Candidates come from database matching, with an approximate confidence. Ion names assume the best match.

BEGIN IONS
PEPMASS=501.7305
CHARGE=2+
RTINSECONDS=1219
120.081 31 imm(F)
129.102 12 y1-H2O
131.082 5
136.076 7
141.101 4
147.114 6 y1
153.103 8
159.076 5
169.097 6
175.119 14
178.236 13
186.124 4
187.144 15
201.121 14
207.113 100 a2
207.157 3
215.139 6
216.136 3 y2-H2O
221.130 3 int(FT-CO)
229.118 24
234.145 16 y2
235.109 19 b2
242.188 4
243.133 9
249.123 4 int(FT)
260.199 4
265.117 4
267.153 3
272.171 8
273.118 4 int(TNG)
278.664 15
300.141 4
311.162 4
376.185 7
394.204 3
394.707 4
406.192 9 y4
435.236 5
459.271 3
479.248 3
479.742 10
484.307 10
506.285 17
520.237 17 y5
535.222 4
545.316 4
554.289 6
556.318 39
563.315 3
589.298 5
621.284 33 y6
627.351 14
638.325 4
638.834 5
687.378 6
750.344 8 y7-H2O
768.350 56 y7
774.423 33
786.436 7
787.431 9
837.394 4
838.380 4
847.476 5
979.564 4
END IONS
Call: SFFTNGDSK
Posterior probability: 0.99
PTMs: none | Elemental formula: C44H63N11O16 | Precursor error: +1.0 ppm | Share of listed intensity explained: 44% | Bonds covered: 6 of 8 | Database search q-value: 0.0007 | Source protein: Uncharacterized protein (I4F81_007021, A0ACC3C2X0) | Position in protein: 64-72 | Residues whose order the peaks leave open: S1-F2, G6-D7

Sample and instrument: The biological source of the sample is Pyropia haitanensis. Conditions of this sample: material: thalli; treatment: desiccation to 5% relative water content. Proteolysis was carried out with trypsin. Spectra were acquired by HCD fragmentation; the instrument was Orbitrap Fusion Lumos.